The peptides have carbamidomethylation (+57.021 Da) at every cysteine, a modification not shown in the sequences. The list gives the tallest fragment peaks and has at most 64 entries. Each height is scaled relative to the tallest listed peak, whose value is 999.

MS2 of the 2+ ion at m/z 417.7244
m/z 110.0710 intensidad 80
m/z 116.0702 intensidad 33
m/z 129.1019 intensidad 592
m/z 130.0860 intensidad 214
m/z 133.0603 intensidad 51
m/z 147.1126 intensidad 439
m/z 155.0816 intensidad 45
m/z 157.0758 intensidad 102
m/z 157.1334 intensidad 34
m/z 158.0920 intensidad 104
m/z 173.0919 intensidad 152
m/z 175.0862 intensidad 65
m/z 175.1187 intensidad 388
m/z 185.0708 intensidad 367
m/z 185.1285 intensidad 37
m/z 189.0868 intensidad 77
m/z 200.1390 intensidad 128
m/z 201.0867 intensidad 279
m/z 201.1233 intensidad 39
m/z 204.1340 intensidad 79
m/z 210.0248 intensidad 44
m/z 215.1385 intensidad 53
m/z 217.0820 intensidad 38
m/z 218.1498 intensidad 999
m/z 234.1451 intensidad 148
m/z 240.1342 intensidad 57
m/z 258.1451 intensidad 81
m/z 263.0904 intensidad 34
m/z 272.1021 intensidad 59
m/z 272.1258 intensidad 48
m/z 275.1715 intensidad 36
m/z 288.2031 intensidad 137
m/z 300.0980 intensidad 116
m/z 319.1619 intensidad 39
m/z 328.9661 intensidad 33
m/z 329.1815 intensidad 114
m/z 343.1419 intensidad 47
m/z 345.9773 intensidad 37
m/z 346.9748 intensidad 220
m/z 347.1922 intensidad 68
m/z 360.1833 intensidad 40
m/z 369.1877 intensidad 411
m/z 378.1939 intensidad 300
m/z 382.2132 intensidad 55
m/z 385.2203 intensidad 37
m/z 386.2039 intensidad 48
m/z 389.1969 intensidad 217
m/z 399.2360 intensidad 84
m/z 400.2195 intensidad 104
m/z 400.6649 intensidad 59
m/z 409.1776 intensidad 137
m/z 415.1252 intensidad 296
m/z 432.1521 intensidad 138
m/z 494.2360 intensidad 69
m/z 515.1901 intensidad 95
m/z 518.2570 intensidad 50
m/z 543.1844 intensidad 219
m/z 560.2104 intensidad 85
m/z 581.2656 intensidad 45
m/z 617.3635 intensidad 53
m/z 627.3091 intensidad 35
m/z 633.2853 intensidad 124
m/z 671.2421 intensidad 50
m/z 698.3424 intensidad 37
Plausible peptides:
#1 KMVEEAK (confidence 65%)
#2 EKTQEAK picked at isotope +1 (confidence 5%)
What each peak is for the leading candidate: 218.1498 [y2]; 129.1019 [y1-H2O]; 147.1126 [y1]; 130.0860 [y1-NH3]; 200.1390 [y2-H2O]; 329.1815 [y3-H2O]; 347.1922 [y3]; 201.1233 [y2-NH3]

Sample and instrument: Species: Homo sapiens. Conditions of this sample: strain: HEK293T; material: cells; genotype: control vector; treatment: control (empty vector); extract: anti-Flag immunoprecipitation. The protease here was trypsin. MS/MS on Orbitrap Fusion Lumos, fragmentation by HCD.